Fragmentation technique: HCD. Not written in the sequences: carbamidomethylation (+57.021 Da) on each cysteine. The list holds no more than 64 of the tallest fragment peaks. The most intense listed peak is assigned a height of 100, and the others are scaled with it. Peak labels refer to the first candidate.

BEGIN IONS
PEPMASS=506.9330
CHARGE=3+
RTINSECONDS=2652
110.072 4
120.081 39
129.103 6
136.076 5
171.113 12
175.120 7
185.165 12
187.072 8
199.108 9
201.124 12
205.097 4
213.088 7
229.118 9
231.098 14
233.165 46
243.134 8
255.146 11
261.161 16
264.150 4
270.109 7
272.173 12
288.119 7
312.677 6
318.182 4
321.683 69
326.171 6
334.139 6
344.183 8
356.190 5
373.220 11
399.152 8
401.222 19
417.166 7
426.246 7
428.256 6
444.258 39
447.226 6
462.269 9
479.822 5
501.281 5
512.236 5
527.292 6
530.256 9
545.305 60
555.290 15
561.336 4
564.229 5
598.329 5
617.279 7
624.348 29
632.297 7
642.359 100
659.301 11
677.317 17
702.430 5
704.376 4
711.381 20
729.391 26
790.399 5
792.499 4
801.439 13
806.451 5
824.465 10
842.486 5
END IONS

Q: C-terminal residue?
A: Arginine, R.

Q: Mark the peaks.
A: 175.120 y_1+ | 272.173 y_2+ | 373.220 y_3+ | 444.258 y_4+ | 545.305 y_5+ | 642.359 y_6+ | 321.683 y_6++ | 729.391 y_7+ | 261.161 b_2+ | 318.182 b_3+ | 447.226 b_4+ | 677.317 b_6+ | 790.399 b_7+ | 255.146 y_2-NH3+ | 356.190 y_3-NH3+ | 426.246 y_4-H2O+ | 527.292 y_5-H2O+ | 264.150 y_5-H2O++ | 624.348 y_6-H2O+ | 312.677 y_6-H2O++ | 711.381 y_7-H2O+ | 824.465 y_8-H2O+ | 659.301 b_6-H2O+ | 233.165 a_2+ | 171.113 internal-PT-CO | 187.072 internal-GE | 199.108 internal-PT | 201.124 internal-LS | 205.097 internal-FG | 213.088 internal-ET-H2O | 231.098 internal-ET | 243.134 internal-EL | 270.109 internal-GET-H2O | 288.119 internal-GET | 326.171 internal-TEL-H2O | 334.139 internal-FGE | 344.183 internal-TEL | 417.166 internal-GETE | 120.081 immonium F

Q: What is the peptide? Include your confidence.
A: LFGETELSPTATPR, probability 99%

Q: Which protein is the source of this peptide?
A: NFATC2-interacting protein (NFATC2IP, Q8NCF5), residues 307 to 320.